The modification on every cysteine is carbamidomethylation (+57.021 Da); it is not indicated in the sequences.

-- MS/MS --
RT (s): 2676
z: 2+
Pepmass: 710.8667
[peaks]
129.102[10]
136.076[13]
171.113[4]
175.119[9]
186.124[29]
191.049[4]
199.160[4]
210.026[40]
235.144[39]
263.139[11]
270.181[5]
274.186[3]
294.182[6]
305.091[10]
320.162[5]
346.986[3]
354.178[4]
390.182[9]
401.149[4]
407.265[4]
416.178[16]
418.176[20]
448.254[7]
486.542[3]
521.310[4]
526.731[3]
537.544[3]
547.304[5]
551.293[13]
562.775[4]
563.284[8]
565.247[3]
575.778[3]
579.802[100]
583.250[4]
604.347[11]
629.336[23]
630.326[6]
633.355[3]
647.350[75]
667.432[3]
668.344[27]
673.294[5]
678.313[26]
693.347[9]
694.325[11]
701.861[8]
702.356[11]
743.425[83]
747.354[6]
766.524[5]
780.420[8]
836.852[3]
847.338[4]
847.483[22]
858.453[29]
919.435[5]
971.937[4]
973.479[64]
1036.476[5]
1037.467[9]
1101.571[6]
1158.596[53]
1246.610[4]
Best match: YVGKDDPVCIVR
Conf.: confident, 99%
Mods: only the fixed ones
Molecular formula: C62H101N17O19S
Error: +0.6 ppm
Explained intensity: 60%
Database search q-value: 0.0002
Protein: Fructose-1,6-bisphosphate aldolase/phosphatase (fbp, A0A916NZ79)
Peaks accounted for: imm Y = 136.08 | y1+ = 175.12 | internal GK = 186.12 | a2+ = 235.14 | b2+ = 263.14 | y2+ = 274.19 | b3+ = 320.16 | internal GKDD = 416.18 | b4+ = 448.25 | y4+ = 547.30 | y9++ = 551.29 | b5+ = 563.28 | y10++ = 579.80 | y11++ = 629.34 | b6+ = 678.31 | p-H2O++ = 701.86 | p-NH3++ = 702.36 | y6+ = 743.43 | y7+ = 858.45 | y8+ = 973.48 | y9+ = 1101.57 | y10+ = 1158.60 | b11+ = 1246.61

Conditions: The material is from Dehalococcoides mccartyi CBDB1. Urea lysis with freeze/thaw and sonication, DTT/IAA, trypsin digestion, C18 desalting; acetyl-lysine peptides enriched with PTMScan antibody beads; nanoLC C18 100 min gradient, Orbitrap Fusion or Q Exactive HF, HCD data-dependent acquisition. Conditions of this sample: strain: CBDB1; material: cells; medium: carbonate-buffered synthetic medium with acetate, hydrogen and 1,2,3-trichlorobenzene. The digest was prepared with trypsin.